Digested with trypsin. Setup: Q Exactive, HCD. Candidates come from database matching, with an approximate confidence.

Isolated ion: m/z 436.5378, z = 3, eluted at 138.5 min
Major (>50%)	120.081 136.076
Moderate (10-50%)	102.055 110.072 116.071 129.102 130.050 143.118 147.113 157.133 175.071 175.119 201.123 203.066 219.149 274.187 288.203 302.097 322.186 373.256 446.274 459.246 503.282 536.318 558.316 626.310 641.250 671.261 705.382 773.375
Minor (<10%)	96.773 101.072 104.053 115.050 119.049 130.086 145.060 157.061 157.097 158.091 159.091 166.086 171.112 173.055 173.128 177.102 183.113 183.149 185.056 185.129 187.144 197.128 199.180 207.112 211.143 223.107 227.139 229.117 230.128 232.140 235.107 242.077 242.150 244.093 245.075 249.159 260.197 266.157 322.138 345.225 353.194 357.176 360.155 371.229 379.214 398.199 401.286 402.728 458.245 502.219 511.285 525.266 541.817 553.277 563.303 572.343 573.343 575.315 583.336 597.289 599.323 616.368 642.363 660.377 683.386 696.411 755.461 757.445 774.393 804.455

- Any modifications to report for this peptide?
  No.

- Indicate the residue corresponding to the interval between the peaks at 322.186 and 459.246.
  The distance between the peaks is 137.060, which fits the residue mass of histidine (H), 137.059.

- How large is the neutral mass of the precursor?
  With 1.00728 as the proton mass, (m/z − 1.00728) × 3 = 1306.592 Da.

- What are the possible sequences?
  DSGEDVFVHFR
How sure: confident, 99%

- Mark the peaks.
  immonium E = 102.06 | immonium H = 110.07 | immonium F = 120.08 | y1-NH3+ = 158.09 | a2+ = 175.07 | y1+ = 175.12 | b2-H2O+ = 185.06 | b2+ = 203.07 | y3++ = 230.13 | b3-H2O+ = 242.08 | internal-GED = 302.10 | y2+ = 322.19 | y5++ = 353.19 | y10+++ = 398.20 | y6++ = 402.73 | y3+ = 459.25 | y9++ = 553.28 | y4+ = 558.32 | y5+ = 705.38 | y6+ = 804.46